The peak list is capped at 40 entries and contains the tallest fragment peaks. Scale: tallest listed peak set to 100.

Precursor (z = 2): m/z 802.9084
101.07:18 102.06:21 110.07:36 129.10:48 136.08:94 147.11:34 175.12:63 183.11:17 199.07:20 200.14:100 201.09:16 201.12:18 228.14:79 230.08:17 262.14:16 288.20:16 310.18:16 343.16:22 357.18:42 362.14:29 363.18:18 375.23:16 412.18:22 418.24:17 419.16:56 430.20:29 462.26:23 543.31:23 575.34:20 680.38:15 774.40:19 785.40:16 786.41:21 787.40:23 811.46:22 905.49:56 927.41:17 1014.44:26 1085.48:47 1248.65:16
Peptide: NLESQQPQHPASGVI
How sure: probable
Mods: none; Mass error: +4.2 ppm; Protein match: Serine/threonine-protein phosphatase 2A 56 kDa regulatory subunit (RTS1, Q59Q44); Organism: Candida albicans; Neutral mass: 1603.802 Da
Ion assignments:
375.23 y4
543.31 y6
680.38 y7
905.49 y9
1248.65 y12
228.14 b2
357.18 b3
200.14 a2
101.07 immonium Q
102.06 immonium E
110.07 immonium H

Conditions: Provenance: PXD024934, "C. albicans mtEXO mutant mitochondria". Species of origin: Candida albicans. Recorded for this sample: material: isolated mitochondria; extract: FASP trypsin digest. Digestion protease: trypsin. Fragmentation: HCD; instrument: LTQ Orbitrap Elite.